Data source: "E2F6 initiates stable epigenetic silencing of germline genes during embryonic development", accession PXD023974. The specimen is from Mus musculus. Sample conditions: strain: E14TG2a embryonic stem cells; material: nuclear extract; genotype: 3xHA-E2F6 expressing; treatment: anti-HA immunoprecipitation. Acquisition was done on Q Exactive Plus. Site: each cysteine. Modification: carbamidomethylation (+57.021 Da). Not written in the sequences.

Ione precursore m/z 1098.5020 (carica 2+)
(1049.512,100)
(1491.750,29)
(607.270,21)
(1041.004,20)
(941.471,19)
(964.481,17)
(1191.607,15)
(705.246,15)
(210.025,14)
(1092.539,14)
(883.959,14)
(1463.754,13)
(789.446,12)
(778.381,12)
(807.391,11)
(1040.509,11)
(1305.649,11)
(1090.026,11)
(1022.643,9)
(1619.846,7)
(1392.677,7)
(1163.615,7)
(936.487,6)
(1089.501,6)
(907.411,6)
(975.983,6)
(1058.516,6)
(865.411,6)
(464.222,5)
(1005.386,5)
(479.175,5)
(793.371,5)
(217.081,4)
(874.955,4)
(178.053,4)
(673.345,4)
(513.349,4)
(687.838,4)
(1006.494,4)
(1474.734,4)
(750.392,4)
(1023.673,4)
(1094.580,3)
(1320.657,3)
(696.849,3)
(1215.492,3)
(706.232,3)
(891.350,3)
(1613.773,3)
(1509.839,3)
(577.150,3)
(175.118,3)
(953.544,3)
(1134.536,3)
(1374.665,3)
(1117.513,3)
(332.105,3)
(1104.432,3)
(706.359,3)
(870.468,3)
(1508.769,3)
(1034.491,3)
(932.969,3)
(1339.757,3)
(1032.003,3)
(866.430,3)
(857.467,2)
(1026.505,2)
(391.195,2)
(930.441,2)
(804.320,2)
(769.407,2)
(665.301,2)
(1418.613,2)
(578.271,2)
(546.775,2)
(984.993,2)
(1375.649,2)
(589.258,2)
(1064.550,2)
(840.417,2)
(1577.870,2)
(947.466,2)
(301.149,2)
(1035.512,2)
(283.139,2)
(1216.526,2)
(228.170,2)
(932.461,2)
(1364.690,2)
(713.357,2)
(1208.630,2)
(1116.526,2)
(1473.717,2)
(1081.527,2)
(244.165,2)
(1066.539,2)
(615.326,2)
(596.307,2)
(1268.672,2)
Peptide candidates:
1. GSYRGGSISVQVNSVKFDS(ph)E, 99%
Modifications: phosphorylation on S19
Elemental formula: C90H143N26O36P
Monoisotopic mass: 2194.9896 Da
Precursor error: -0.1 ppm
Matched intensity: 70%
Fragment matches: 217.081 y2-H3PO4, 228.170 int(VK), 283.139 int(VNS-H2O), 301.149 int(VNS), 332.105 y3-H3PO4, 391.195 int(KFD), 464.222 b4, 479.175 y4-H3PO4, 546.775 b11++, 577.150 y4, 578.271 b6, 596.307 b12++, 607.270 y5-H3PO4, 665.301 b7, 687.838 b14-H2O++, 696.849 b14++, 705.246 y5, 750.392 a8, 778.381 b8, 793.371 y7-H3PO4, 804.320 y6, 865.411 b9, 874.955 b17-H2O++, 883.959 b17++, 891.350 y7, 907.411 y8-H3PO4, 932.461 b18-H2O++, 932.969 b18-NH3++, 936.487 a10, 941.471 b18++, 947.466 b10-NH3, 964.481 b10, 975.983 b19-H3PO4++, 1005.386 y8, 1006.494 y9-H3PO4, 1049.512 p-H3PO4++, 1064.550 a11, 1089.501 p-H2O++, 1092.539 b11, 1134.536 y10-H3PO4, 1163.615 a12, 1191.607 b12, 1215.492 y10-NH3, 1305.649 b13, 1320.657 y12-H3PO4, 1364.690 a14, 1374.665 b14-H2O, 1375.649 b14-NH3, 1392.677 b14, 1418.613 y12, 1463.754 a15, 1473.717 b15-H2O, 1474.734 b15-NH3, 1491.750 b15, 1619.846 b16